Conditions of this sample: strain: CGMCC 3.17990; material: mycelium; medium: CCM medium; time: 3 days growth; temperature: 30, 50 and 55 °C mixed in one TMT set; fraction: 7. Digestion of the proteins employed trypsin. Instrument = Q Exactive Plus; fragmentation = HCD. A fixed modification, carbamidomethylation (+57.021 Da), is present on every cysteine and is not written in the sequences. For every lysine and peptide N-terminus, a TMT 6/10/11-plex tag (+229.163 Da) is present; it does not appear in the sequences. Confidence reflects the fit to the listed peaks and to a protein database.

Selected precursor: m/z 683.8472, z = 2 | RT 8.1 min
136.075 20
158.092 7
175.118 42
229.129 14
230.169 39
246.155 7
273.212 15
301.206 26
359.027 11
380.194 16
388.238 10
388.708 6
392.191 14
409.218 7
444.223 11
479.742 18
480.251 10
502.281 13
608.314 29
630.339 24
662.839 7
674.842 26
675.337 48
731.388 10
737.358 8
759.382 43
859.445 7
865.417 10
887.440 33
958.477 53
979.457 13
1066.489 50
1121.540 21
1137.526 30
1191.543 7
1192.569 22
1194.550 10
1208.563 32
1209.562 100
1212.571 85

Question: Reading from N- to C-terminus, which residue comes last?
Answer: R = arginine.

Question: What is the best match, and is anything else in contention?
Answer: ASNQEQAYAR
Estimated confidence: 99%

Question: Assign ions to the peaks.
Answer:
175.118	y1
246.155	y2
409.218	y3
480.251	y4
608.314	y5
737.358	y6
865.417	y7
979.457	y8
1066.489	y9
301.206	b1
388.238	b2
502.281	b3
630.339	b4
759.382	b5
887.440	b6
958.477	b7
1121.540	b8
1192.569	b9
158.092	y1-NH3
229.129	y2-NH3
392.191	y3-NH3
273.212	a1
731.388	a5
859.445	a6
674.842	precursor-H2O²⁺
675.337	precursor-NH3²⁺
136.075	imm Y
230.169	tag ion

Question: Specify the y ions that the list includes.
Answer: y1, y2, y3, y4, y5, y6, y7, y8 and y9.

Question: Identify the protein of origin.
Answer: Peptidase C14 caspase domain-containing protein (CTHT_0048660, G0SB27, Chaetomium thermophilum), residues 394 to 403.